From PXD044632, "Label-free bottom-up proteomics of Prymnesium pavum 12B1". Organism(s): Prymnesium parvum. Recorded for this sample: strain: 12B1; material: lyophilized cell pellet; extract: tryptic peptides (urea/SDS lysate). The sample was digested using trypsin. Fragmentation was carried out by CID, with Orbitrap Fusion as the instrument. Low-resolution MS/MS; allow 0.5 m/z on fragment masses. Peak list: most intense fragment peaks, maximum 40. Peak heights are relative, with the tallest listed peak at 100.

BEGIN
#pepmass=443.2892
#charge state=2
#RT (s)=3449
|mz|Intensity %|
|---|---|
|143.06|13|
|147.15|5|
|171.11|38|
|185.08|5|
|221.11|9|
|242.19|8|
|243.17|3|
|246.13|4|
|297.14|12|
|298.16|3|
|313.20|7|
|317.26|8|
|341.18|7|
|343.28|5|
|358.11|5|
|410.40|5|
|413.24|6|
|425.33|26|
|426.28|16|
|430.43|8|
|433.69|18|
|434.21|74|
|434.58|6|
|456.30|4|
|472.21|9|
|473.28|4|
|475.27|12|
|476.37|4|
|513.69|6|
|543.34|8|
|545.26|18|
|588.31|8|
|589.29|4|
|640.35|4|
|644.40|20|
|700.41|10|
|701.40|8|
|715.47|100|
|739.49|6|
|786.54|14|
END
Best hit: VAATLLAVK
Estimated probability: 99%
PTMs: none; Elemental formula: C41H76N10O11; Precursor error: -6.4 ppm; Share of listed intensity explained: 61%; Backbone bonds with an ion: 8 of 8
Peak identities: 715.47: y7+, 434.21: p-H2O++, 171.11: b2+, 644.40: y6+, 786.54: y8+, 143.06: a2+, 317.26: y3+, 242.19: b3+, 430.43: y4+, 543.34: y5+, 739.49: b8+, 413.24: y4-NH3+, 343.28: b4+, 147.15: y1+, 246.13: y2+, 640.35: b7+, 456.30: b5+